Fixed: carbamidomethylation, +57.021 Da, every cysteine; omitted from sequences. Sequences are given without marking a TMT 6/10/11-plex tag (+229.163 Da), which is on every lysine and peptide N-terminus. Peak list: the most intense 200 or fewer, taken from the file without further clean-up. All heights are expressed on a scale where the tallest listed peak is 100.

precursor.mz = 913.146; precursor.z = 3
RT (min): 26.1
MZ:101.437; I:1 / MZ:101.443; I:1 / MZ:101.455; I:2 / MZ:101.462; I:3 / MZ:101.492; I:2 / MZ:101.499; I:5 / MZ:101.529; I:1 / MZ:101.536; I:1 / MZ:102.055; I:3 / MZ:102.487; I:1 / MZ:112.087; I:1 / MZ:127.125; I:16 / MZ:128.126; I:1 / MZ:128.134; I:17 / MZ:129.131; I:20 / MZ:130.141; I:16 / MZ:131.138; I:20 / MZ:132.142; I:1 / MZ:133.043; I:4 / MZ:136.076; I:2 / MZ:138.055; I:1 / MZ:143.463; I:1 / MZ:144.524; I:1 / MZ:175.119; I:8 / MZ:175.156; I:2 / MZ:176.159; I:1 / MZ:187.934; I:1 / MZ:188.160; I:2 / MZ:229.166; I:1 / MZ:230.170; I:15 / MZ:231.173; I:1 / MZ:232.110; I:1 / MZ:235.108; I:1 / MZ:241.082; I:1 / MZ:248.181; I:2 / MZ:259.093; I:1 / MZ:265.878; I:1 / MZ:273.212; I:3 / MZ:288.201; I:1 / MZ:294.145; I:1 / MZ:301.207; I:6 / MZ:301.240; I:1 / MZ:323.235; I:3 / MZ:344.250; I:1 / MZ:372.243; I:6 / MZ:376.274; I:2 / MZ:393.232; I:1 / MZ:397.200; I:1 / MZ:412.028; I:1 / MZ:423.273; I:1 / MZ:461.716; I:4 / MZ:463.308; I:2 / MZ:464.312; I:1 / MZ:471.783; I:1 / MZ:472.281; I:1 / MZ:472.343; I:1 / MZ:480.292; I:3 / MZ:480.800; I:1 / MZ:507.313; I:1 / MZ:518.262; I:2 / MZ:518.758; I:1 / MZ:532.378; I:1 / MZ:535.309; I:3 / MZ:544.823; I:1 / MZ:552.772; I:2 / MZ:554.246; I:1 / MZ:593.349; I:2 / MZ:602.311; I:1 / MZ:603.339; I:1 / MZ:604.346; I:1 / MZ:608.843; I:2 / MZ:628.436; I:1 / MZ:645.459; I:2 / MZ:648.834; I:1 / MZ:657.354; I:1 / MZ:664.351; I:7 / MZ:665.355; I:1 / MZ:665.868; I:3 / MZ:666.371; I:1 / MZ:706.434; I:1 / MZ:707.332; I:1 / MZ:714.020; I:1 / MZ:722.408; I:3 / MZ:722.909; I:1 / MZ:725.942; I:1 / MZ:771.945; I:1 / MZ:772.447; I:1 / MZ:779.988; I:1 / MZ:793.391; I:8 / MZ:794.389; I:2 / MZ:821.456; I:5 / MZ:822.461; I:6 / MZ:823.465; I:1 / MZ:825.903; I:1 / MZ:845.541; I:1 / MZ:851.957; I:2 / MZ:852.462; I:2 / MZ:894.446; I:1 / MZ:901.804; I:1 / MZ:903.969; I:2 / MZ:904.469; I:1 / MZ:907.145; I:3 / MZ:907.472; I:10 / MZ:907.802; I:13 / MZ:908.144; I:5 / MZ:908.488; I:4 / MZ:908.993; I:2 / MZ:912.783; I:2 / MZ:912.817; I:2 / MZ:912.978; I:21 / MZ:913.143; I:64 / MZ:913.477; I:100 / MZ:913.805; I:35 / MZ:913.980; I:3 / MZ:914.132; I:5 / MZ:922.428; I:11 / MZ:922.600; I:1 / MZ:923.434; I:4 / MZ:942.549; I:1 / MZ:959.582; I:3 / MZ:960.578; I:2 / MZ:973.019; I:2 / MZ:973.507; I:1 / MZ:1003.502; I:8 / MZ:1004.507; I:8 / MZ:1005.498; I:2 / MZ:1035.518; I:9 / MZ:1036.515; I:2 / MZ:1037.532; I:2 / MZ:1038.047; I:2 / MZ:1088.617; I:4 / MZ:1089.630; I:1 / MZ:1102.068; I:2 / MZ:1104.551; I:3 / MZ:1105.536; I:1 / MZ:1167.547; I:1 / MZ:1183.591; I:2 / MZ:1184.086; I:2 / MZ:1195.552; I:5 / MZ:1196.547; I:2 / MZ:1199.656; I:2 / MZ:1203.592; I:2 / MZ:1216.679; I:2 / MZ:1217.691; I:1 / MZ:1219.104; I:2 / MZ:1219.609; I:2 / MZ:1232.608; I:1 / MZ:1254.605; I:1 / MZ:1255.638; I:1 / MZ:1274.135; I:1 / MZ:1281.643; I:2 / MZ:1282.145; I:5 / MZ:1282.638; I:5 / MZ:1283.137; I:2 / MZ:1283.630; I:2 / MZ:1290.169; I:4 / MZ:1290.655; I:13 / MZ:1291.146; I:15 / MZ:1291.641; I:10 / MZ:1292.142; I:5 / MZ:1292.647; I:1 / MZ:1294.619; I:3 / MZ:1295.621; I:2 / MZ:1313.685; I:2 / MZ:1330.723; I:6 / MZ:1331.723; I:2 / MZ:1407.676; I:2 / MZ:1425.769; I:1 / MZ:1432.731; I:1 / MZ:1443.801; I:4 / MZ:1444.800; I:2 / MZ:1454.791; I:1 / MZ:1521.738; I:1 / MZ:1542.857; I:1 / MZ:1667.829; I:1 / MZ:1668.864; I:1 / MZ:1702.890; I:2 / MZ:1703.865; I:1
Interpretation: AAYEEELCVLNQENAELKR
How sure: 0.99
PTMs: only the fixed ones | Share of listed intensity explained: 73% | Residues whose order the peaks leave open: A15-E16
Peak labels: 175.12 (y(1) +R), 532.38 (y(2) +K), 645.46 (y(3) +L), 323.24 (y(3)²⁺), 845.54 (y(5) +AE), 423.27 (y(5)²⁺), 959.58 (y(6) +N), 480.29 (y(6)²⁺), 1088.62 (y(7) +E), 544.82 (y(7)²⁺), 1216.68 (y(8) +Q), 608.84 (y(8)²⁺), 1330.72 (y(9) +N), 665.87 (y(9)²⁺), 1443.80 (y(10) +L), 722.41 (y(10)²⁺), 1542.86 (y(11) +V), 771.95 (y(11)²⁺), 1702.89 (y(12) +C), 851.96 (y(12)²⁺), 973.02 (y(14)²⁺ +EL), 1037.53 (y(15)²⁺ +E), 1102.07 (y(16)²⁺ +E), 1183.59 (y(17)²⁺ +Y), 1219.10 (y(18)²⁺ +A), 301.21 (b(1) +A), 372.24 (b(2) +A), 535.31 (b(3) +Y), 664.35 (b(4) +E), 793.39 (b(5) +E), 922.43 (b(6) +E), 1035.52 (b(7) +L), 1195.55 (b(8) +C), 1294.62 (b(9) +V), 1407.68 (b(10) +L), 1521.74 (b(11) +N), 1282.15 (b(18)²⁺), 628.44 (y(3)-NH3), 942.55 (y(6)-NH3), 471.78 (y(6)-NH3²⁺), 1199.66 (y(8)-NH3), 1313.69 (y(9)-NH3), 657.35 (y(9)-NH3²⁺), 1425.77 (y(10)-H2O), 273.21 (a(1)), 344.25 (a(2)), 507.31 (a(3)), 1167.55 (a(8)), 907.15 (prec-H2O³⁺), 907.47 (prec-NH3³⁺), 913.14 (prec³⁺), 235.11 (AY internal), 241.08 (EE-H2O internal), 259.09 (EE internal), 102.06 (imm. E), 112.09 (imm. R-NH3), 133.04 (imm. C(cam)), 136.08 (imm. Y), 230.17 (intact tag), 127.13 (reporter), 128.13 (reporter), 128.13 (reporter), 129.13 (reporter), 130.14 (reporter), 131.14 (reporter), 132.14 (reporter 13C), 231.17 (intact tag 13C), 472.28 (y(6)-NH3²⁺ 13C), 665.36 (b(4) 13C), 666.37 (y(9)²⁺ 13C), 722.91 (y(10)²⁺ 13C), 772.45 (y(11)²⁺ 13C), 794.39 (b(5) 13C), 852.46 (y(12)²⁺ 13C), 907.80 (prec-NH3³⁺ 13C), 908.14 (prec-NH3³⁺ 13C2), 913.48 (prec³⁺ 13C), 913.81 (prec³⁺ 13C2), 914.13 (prec³⁺ 13C3), 923.43 (b(6) 13C), 960.58 (y(6) 13C), 1036.52 (b(7) 13C), 1184.09 (y(17)²⁺ 13C), 1196.55 (b(8) 13C), 1217.69 (y(8) 13C), 1219.61 (y(18)²⁺ 13C), 1282.64 (b(18)²⁺ 13C), 1283.14 (b(18)²⁺ 13C2), 1283.63 (b(18)²⁺ 13C3), 1295.62 (b(9) 13C), 1331.72 (y(9) 13C), 1444.80 (y(10) 13C)
Probable second peptide in the scan: YSLIDPSSESEVIR (2+), giving 288.20 (y(2)), 593.35 (b(3)), 706.43 (b(4)), 821.46 (b(5)), 1003.50 (y(9))

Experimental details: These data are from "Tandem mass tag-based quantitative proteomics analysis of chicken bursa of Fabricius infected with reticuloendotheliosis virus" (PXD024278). The sample was obtained from Gallus gallus. Recorded for this sample: strain: specific-pathogen-free chicken; material: bursa of Fabricius; fraction: 5. Digestion enzyme: trypsin. How were the spectra acquired? On Q Exactive Plus, using HCD.